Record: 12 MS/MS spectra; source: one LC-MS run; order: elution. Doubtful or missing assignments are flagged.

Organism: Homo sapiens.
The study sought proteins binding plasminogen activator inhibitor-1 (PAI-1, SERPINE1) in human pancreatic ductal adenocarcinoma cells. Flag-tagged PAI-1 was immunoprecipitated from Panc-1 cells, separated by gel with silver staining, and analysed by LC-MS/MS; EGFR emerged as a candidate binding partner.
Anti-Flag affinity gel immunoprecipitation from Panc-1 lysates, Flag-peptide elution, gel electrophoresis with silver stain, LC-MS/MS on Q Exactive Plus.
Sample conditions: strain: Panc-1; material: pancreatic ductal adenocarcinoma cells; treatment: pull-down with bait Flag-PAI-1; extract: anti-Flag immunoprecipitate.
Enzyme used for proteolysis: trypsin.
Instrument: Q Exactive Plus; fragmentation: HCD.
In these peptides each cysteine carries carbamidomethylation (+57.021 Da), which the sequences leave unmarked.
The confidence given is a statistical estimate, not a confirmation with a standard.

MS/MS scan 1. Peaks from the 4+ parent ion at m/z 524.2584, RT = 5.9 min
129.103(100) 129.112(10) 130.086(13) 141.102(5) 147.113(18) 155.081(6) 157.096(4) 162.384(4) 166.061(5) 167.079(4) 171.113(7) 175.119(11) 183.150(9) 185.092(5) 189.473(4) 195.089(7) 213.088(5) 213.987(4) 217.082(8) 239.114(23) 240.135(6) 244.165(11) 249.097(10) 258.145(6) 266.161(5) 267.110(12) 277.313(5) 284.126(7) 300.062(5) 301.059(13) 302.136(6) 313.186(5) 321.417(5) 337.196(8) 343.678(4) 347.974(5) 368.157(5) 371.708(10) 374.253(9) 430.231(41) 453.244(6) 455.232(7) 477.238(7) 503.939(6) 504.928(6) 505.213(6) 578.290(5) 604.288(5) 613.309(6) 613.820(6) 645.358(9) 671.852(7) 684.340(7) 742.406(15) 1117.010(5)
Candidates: {"THEHVSEKTSESPSKPGEK": "90%"}
Interpreted peaks:
129.10 → y1-18
130.09 → y1-17
147.11 → y1
239.11 → b2
258.15 → y2-18
284.13 → internal PGE
313.19 → internal PSK
368.16 → b3
371.71 → y7^2+
430.23 → y4
505.21 → b4
604.29 → b5
645.36 → y6
742.41 → y7

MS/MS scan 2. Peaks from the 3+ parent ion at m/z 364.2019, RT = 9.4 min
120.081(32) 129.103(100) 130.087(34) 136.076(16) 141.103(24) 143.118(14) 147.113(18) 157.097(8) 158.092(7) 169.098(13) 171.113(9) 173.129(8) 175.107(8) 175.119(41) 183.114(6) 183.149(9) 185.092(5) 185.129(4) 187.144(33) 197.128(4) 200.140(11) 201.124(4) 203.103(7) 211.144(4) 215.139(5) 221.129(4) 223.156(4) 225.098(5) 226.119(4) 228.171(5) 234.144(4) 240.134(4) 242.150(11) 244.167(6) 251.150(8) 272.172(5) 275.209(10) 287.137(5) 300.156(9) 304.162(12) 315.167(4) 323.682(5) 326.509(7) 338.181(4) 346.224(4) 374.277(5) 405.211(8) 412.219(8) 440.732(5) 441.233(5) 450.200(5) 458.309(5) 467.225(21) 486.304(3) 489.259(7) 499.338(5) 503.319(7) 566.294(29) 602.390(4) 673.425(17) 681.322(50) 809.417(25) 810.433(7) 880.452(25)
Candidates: {"LPAKDVYER": "99%"}
Interpreted peaks:
136.08 → immonium Y
158.09 → y1-17
175.12 → y1
183.15 → a2
197.13 → b4-17^2+
211.14 → b2
287.14 → y2-17
304.16 → y2
315.17 → internal AKD
326.51 → y8^3+
405.21 → y6^2+
412.22 → internal PAKD
440.73 → y7^2+
441.23 → y7^2+ isotope
450.20 → y3-17
467.23 → y3
489.26 → y8^2+
566.29 → y4
681.32 → y5
809.42 → y6
880.45 → y7
Probable co-eluting peptide: TTTIAVEVKK (3+, m/z 363.89): y1 147.11, b2 203.10, y2 275.21, y3 374.28, y4 503.32, y5 602.39, y6 673.43

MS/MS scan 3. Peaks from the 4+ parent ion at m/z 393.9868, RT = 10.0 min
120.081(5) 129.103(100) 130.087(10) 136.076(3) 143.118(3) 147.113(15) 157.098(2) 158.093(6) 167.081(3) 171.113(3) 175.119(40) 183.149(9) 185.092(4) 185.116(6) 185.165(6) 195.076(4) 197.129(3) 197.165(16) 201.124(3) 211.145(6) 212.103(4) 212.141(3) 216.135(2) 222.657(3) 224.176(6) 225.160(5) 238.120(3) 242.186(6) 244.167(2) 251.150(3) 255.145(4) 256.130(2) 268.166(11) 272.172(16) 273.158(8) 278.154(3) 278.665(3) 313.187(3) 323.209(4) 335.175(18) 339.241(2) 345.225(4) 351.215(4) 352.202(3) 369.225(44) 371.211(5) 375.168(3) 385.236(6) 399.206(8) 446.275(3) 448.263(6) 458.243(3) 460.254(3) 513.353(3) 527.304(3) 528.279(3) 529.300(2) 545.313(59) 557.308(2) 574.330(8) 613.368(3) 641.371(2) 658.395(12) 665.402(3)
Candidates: {"NPSKPIKAPSALPPR": "90%"}
Interpreted peaks:
158.09 → y1-17
175.12 → y1
185.12 → y3^2+
195.08 → b2-17
212.10 → b2
238.12 → internal APS-18
255.15 → y2-17
256.13 → internal APS
272.17 → y2
313.19 → internal PSK
339.24 → internal KPI
351.22 → y3-18
352.20 → y3-17
369.23 → y3

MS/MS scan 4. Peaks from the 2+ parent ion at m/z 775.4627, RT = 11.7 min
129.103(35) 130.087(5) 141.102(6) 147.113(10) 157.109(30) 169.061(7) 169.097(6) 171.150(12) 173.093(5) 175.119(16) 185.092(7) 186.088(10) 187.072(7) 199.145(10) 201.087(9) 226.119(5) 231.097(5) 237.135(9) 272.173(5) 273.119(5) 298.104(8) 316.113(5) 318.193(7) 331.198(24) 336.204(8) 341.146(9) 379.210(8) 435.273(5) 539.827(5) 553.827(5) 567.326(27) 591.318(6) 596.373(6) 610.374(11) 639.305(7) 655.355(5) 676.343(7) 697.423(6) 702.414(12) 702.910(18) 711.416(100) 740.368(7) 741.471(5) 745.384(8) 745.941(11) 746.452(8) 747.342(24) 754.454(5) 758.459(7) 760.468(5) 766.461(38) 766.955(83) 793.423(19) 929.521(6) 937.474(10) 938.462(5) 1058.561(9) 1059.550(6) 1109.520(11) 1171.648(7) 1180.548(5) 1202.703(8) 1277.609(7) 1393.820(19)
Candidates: {"RPAVASARPSILPSK": "90%"}
Interpreted peaks:
129.10 → y1-18
130.09 → y1-17
147.11 → y1
237.14 → b2-17
331.20 → y3
553.83 → b11^2+
610.37 → b12^2+
697.42 → y14^2+
702.41 → b14^2+
702.91 → b14^2+ isotope
766.46 → p-18^2+
766.96 → p-17^2+
1202.70 → b12-17
1393.82 → y14

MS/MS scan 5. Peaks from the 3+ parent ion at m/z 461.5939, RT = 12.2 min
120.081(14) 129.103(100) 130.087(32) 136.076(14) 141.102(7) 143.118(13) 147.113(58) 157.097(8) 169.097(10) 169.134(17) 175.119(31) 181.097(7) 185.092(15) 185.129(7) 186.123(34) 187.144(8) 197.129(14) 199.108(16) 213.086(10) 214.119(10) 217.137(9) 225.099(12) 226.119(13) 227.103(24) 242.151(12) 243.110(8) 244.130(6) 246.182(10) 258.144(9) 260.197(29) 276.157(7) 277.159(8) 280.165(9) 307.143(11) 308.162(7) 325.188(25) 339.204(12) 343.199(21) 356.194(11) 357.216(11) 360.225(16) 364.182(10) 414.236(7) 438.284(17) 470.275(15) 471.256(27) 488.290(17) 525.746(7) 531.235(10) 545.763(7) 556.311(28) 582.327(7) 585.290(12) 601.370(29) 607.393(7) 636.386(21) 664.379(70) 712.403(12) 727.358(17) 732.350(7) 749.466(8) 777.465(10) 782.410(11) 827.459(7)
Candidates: {"KLSASSPRMLHR": "40%"}
Interpreted peaks:
175.12 → y1
414.24 → b8^2+
471.26 → b9-17^2+
556.31 → y4
712.40 → y5
827.46 → b8
Probable co-eluting peptide: DKLPQPVQPDPVSHCK (4+, m/z 461.99): y1 147.11, b2 244.13, y2 307.14, b3 357.22, y4 531.24, b5 582.33, y6 727.36

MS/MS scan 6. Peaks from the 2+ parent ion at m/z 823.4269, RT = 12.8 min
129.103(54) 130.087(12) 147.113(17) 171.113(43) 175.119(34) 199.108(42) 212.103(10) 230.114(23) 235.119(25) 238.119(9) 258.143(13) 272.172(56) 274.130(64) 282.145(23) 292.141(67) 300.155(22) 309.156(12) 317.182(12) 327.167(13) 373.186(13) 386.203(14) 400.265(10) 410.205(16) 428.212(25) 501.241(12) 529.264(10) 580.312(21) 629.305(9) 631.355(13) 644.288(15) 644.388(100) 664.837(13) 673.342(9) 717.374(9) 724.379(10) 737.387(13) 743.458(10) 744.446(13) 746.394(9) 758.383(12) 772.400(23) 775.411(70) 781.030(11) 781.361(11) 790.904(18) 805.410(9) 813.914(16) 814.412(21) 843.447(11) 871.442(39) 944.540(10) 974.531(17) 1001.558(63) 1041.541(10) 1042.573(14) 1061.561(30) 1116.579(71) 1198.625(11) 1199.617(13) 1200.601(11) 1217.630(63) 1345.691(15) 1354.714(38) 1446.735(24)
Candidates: {"GPHPSQGPIPFQQQK": "90%"}
Interpreted peaks:
129.10 → y1-18
130.09 → y1-17
147.11 → y1
258.14 → y2-17
274.13 → b3-18
292.14 → b3
373.19 → internal PFQ
386.20 → y3-17
580.31 → internal PSQGPI
629.31 → internal PFQQQ
737.39 → y13-18^2+
746.39 → y13^2+
758.38 → y6-17
775.41 → y6
843.45 → a9
871.44 → b9
1042.57 → y9
1354.71 → y12

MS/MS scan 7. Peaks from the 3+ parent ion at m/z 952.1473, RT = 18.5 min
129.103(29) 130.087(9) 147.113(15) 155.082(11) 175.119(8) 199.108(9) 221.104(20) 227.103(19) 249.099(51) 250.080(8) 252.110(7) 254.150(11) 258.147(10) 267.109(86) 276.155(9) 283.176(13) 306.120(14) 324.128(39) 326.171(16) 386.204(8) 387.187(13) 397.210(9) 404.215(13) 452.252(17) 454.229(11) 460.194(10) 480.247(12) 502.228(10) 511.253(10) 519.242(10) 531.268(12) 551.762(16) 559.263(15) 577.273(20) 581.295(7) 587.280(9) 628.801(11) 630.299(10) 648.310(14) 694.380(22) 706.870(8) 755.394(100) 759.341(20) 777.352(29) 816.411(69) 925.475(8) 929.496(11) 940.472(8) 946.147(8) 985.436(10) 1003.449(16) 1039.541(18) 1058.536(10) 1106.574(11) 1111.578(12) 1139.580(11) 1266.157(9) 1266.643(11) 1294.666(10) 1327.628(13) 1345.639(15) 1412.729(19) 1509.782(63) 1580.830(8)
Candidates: {"EHGPGVAEPEVATAPPEKEIPSLDQEK": "99%"}
Interpreted peaks:
129.10 → y1-18
130.09 → y1-17
147.11 → y1
155.08 → internal GP
199.11 → internal EP-28
227.10 → internal EP
249.10 → b2-18
254.15 → internal PGV
258.15 → y2-18
267.11 → b2
276.16 → y2
306.12 → b3-18
324.13 → b3
326.17 → internal PEV
386.20 → y3-18
387.19 → y3-17
397.21 → internal VAEP
404.22 → y3
452.25 → internal PPEK
454.23 → internal PGVAE
460.19 → b5-18
502.23 → b10^2+
519.24 → y4
551.76 → b11^2+
559.26 → b6-18
577.27 → b6
581.30 → internal PPEKE
587.28 → b12^2+
628.80 → b13-18^2+
630.30 → b7-18
648.31 → b7
694.38 → internal PPEKEI
706.87 → y12^2+
755.39 → y13^2+
759.34 → b8-18
777.35 → b8
816.41 → y7
929.50 → y8
946.15 → p-18^3+
985.44 → b10-18
1003.45 → b10
1039.54 → y19^2+
1058.54 → y9
1139.58 → y21^2+
1266.16 → y24^2+
1294.67 → y25^2+
1327.63 → b14-18
1345.64 → b14
1412.73 → y12
1509.78 → y13
1580.83 → y14

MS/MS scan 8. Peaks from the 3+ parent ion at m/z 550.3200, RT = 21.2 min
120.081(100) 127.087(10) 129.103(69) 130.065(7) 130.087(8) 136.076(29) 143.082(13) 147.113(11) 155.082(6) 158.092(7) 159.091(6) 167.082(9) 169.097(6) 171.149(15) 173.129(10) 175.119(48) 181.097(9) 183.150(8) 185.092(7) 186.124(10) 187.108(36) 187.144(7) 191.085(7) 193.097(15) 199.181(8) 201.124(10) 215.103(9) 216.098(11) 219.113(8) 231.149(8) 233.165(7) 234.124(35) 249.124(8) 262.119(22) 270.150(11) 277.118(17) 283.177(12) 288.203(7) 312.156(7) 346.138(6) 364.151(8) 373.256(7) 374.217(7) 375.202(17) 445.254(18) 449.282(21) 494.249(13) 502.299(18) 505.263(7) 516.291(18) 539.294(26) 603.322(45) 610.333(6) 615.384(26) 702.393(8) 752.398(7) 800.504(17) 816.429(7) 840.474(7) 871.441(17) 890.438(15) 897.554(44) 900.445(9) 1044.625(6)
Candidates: {"KFESLFPGKLEVVR": "99%"}
Interpreted peaks:
120.08 → immonium F
158.09 → y1-17
175.12 → y1
283.18 → internal PGK
346.14 → internal FES-18
364.15 → internal FES
373.26 → y3
449.28 → y8^2+
502.30 → y4
615.38 → y5
752.40 → b6
800.50 → y7
897.55 → y8
1044.63 → y9
Probable co-eluting peptide: NFILDQTNVSAAAQR (3+, m/z 549.95): b2 262.12, y3 374.22, b3 375.20, y4 445.25, y5 516.29, y6 603.32, y7 702.39, y8 816.43

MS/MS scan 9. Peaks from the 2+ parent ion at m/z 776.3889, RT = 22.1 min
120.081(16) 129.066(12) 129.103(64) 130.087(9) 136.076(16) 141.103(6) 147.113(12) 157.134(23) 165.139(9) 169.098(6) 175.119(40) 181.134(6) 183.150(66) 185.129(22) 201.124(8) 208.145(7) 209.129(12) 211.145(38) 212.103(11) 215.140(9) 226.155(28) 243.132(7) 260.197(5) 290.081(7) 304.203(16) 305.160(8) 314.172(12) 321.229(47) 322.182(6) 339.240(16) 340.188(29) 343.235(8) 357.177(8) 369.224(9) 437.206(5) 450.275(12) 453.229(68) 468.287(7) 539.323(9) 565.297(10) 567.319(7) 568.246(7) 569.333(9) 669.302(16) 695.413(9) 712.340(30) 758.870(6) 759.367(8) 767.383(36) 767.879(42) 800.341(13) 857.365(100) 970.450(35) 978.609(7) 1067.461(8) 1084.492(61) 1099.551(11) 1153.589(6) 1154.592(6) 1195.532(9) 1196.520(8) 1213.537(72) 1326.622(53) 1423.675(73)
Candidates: {"KPLENLGMTDMFR": "99%"}
Interpreted peaks:
120.08 → immonium F
175.12 → y1
183.15 → internal PL-28
208.15 → b2-18
209.13 → b2-17
211.15 → internal PL
215.14 → internal LE-28
226.16 → b2
243.13 → internal LE
305.16 → y2-17
321.23 → b3-18
339.24 → b3
340.19 → internal PLE
357.18 → internal LEN
450.28 → b4-18
453.23 → y3
468.29 → b4
565.30 → b5-17
567.32 → internal PLENL
669.30 → y5
695.41 → b6
712.34 → y12^2+
767.38 → p-18^2+
767.88 → p-17^2+
800.34 → y6
857.37 → y7
970.45 → y8
1067.46 → y9-17
1084.49 → y9
1099.55 → b10
1195.53 → y10-18
1196.52 → y10-17
1213.54 → y10
1326.62 → y11
1423.68 → y12

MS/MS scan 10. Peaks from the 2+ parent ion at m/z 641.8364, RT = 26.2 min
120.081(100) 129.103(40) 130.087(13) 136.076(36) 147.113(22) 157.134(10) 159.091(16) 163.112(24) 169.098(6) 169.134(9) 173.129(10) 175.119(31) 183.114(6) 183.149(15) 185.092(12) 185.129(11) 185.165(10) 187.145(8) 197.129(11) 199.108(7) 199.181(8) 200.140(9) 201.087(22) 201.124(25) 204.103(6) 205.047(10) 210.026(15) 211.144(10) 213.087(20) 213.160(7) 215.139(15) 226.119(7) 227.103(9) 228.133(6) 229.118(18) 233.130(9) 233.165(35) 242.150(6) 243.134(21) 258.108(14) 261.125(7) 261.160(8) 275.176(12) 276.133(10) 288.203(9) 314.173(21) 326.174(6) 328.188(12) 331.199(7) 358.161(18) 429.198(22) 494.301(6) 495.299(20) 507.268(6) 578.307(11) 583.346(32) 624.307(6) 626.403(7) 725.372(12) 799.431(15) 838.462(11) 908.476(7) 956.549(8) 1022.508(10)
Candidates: {"LFNGDLETFVK": "90%"}
Interpreted peaks:
120.08 → immonium F
129.10 → y1-18
130.09 → y1-17
147.11 → y1
233.17 → a2
261.16 → b2
358.16 → internal DLE
494.30 → y4
908.48 → y8
1022.51 → y9

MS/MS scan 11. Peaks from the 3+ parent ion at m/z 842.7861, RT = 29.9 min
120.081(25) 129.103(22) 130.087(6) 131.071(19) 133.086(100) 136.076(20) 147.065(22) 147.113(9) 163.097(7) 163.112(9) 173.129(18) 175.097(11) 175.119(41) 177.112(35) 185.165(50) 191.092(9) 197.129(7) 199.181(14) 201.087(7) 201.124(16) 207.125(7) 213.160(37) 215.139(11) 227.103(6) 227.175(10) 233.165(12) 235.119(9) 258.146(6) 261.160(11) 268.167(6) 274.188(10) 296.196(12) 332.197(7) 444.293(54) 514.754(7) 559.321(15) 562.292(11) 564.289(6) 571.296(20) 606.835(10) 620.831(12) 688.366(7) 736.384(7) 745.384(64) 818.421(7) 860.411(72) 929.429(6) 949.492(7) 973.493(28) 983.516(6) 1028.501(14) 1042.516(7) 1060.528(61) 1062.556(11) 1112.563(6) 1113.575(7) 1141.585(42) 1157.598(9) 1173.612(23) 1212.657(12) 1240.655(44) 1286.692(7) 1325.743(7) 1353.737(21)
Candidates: {"VILGEDREATGVLLSIDGEDGIVR": "99%"}
Interpreted peaks:
173.13 → internal LS-28
175.12 → y1
185.17 → a2
199.18 → internal IL-28
201.09 → internal EA
201.12 → internal LS
213.16 → b2
227.18 → internal IL
258.15 → internal TGV
274.19 → y2
444.29 → y4
559.32 → y5
562.29 → b11-18^2+
571.30 → b11^2+
620.83 → b12^2+
688.37 → y6
745.38 → y7
860.41 → y8
973.49 → y9
983.52 → b9
1042.52 → y10-18
1060.53 → y10
1141.59 → b11
1157.60 → y22^2+
1173.61 → y11
1212.66 → a12
1240.66 → b12
1286.69 → y12
1325.74 → a13
1353.74 → b13

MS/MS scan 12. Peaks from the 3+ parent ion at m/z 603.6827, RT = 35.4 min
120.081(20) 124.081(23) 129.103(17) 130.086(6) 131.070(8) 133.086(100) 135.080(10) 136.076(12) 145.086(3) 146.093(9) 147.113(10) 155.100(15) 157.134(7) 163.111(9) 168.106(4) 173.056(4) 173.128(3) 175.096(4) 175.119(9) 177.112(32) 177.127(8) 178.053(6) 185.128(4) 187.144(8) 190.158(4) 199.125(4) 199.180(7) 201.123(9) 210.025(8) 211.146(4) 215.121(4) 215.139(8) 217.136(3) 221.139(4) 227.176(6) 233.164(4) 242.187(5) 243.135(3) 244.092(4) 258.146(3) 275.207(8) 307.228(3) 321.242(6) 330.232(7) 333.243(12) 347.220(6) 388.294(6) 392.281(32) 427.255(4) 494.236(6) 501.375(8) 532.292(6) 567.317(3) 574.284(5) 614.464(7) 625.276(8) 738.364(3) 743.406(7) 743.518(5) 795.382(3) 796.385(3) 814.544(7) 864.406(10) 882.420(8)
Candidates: {"DGALHMIGSLAEILLKK": "99%"}
Interpreted peaks:
129.10 → y1-18
130.09 → y1-17
147.11 → y1
173.06 → b2
244.09 → b3
275.21 → y2
388.29 → y3
494.24 → b5
501.38 → y4
614.46 → y5
625.28 → b6
738.36 → b7
795.38 → b8
796.39 → b8 isotope
814.54 → y7
864.41 → b9-18
882.42 → b9